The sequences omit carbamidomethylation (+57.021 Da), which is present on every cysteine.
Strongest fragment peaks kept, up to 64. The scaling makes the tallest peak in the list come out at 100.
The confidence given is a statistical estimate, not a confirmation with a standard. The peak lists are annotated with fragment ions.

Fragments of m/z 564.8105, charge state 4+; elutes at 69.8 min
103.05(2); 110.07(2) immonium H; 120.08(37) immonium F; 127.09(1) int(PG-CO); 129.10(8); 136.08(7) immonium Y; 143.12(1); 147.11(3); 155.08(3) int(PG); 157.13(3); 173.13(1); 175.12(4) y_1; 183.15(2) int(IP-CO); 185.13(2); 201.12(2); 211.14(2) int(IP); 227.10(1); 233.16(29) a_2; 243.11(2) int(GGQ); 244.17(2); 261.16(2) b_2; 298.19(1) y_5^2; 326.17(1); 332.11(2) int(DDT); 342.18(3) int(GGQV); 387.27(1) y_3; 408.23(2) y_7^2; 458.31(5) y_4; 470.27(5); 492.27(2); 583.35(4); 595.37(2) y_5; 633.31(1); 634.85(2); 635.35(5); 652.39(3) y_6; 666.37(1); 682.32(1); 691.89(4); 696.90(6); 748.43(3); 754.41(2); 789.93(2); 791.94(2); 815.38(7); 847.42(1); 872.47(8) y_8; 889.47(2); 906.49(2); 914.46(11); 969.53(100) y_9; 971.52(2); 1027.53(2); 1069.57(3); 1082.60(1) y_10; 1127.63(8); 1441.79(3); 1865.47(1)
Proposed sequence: FIDDTLKGGQVIPGYGHAVLR, probability 0.99
Mods: none
Elemental formula: C103H162N28O29
Backbone bonds with an ion: 10 of 20
From protein: Citrate synthase (Cs2, Q95TZ4)
Taxon: Drosophila melanogaster
Precursor neutral mass: 2255.213 Da

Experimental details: The biological material was derived from Drosophila melanogaster. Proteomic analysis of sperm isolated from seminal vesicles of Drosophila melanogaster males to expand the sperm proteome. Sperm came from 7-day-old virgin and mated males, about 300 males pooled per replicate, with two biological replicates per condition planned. Sperm in LDS buffer with reducing agent, 1D SDS-PAGE, in-gel trypsin digestion; nano C18 EASY-spray column, 120 min acetonitrile gradient; Q Exactive, data-dependent Top 20 MS/MS. Recorded for this sample: strain: w1118; material: sperm from seminal vesicles; time: 7 days old; medium: cornmeal medium. The protease used was trypsin. Run on Q Exactive.